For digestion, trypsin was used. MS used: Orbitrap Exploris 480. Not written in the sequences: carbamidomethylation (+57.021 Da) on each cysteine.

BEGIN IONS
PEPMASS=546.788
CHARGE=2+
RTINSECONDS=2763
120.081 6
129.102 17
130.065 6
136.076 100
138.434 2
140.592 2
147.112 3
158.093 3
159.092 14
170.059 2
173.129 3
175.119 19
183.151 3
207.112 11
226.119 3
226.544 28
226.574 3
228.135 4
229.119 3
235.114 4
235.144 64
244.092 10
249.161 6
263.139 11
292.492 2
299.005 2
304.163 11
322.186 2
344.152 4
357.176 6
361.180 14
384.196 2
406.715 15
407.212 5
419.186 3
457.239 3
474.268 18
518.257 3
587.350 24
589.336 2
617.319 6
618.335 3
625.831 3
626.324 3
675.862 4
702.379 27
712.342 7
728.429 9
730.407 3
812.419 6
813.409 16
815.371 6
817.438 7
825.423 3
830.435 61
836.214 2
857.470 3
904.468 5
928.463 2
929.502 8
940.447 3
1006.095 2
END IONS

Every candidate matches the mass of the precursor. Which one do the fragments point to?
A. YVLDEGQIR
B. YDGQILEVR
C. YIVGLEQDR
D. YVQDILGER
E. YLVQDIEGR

D

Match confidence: 0.99
Assignments: immonium Y (136.076); y1-NH3 (158.093); y1 (175.119); int. VQ (228.135); int. DI (229.119); a2 (235.144); int. QD (244.092); b2 (263.139); y2 (304.163); y3-NH3 (344.152); int. QDI (357.176); y3 (361.180); y7-H2O²⁺ (406.715); y7-NH3²⁺ (407.212); y4-NH3 (457.239); y4 (474.268); y5 (587.350); y6 (702.379); y7-H2O (812.419); y7-NH3 (813.409); y7 (830.435); y8 (929.502)
Probably co-isolated: WSSIVVDER/2 at m/z 545.78, with y3 (419.186); y4 (518.257); y6 (730.407); y7 (817.438); y8 (904.468)